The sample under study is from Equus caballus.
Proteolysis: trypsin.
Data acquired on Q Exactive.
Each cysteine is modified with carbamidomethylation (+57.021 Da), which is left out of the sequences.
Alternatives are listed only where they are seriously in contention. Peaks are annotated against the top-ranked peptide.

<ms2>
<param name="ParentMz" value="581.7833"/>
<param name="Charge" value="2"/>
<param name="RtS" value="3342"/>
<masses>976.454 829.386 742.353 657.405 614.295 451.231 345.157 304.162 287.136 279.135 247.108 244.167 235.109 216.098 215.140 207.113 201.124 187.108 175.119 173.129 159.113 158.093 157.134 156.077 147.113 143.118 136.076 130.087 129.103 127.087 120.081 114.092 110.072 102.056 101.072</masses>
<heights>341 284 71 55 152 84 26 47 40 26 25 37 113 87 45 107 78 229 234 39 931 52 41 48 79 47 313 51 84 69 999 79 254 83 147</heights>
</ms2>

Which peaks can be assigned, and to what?
y1 +R: 175.119
y2 +E: 304.162
y3 +F: 451.231
y4 +Y: 614.295
y5 +Q: 742.353
y6 +S: 829.386
y7 +F: 976.454
b2 +SV: 187.108
y1-NH3: 158.093
y2-NH3: 287.136
a2: 159.113
int(FS-CO): 207.113
int(SQ): 216.098
int(FS): 235.109
imm. Q: 101.072
imm. E: 102.056
imm. F: 120.081
imm. Y: 136.076

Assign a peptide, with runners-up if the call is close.
SVFSQYFER (confidence 99%)

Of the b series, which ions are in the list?
b2.

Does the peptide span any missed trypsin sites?
No missed sites.

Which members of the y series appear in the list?
y1, y2, y3, y4, y5, y6 and y7.